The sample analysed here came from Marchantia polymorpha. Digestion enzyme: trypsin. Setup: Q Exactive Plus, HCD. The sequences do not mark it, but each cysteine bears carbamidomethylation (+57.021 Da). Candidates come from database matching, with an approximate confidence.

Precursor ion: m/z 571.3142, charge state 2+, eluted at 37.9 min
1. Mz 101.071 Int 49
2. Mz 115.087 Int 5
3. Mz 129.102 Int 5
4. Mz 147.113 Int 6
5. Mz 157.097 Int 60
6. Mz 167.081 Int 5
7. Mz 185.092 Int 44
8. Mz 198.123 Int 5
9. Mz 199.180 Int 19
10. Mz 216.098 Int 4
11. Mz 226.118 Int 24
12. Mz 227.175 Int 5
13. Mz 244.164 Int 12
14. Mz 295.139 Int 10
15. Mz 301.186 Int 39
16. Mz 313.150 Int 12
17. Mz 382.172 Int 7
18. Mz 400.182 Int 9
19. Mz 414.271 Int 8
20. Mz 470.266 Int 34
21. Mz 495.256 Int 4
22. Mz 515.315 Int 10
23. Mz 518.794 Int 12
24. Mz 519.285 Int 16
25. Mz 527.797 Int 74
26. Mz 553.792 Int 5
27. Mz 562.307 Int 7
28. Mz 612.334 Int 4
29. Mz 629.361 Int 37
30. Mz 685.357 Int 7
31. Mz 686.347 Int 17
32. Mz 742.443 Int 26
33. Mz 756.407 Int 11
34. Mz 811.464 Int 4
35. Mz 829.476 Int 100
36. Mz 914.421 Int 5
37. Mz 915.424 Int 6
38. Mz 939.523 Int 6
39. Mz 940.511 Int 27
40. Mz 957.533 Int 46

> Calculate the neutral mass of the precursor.
The calculation (m/z − 1.00728) × 2 returns 1140.614 Da.

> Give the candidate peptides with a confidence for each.
SPQSINTLGPK, firm, 99%

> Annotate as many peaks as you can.
* 829.476 = y8
* 527.797 = y10++
* 157.097 = a2
* 101.071 = Q immonium
* 957.533 = y9
* 185.092 = b2
* 301.186 = y3
* 629.361 = y6
* 470.266 = y9-H2O++
* 940.511 = y9-NH3
* 742.443 = y7
* 226.118 = int PQ
* 519.285 = y10-NH3++
* 313.150 = b3
* 518.794 = y10-H2O++
* 244.164 = y2
* 515.315 = y5
* 295.139 = b3-H2O
* 400.182 = b4
* 414.271 = y4
* 382.172 = b4-H2O
* 562.307 = parent-H2O++
* 939.523 = y9-H2O
* 147.113 = y1
* 129.102 = y1-H2O
* 167.081 = b2-H2O
* 198.123 = int PQ-CO
* 495.256 = b5-H2O
* 216.098 = int QS
* 612.334 = y6-NH3
* 811.464 = y8-H2O

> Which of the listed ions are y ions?
y1, y2, y3, y4, y5, y6, y7, y8, y9 and y10.

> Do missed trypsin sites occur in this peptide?
No missed cleavages.

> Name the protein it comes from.
Uncharacterized protein (AXG93_2018s1110, A0A176WDF3), residues 67 to 77 (shared; other genes: 1).

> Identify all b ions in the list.
b2, b3 and b4.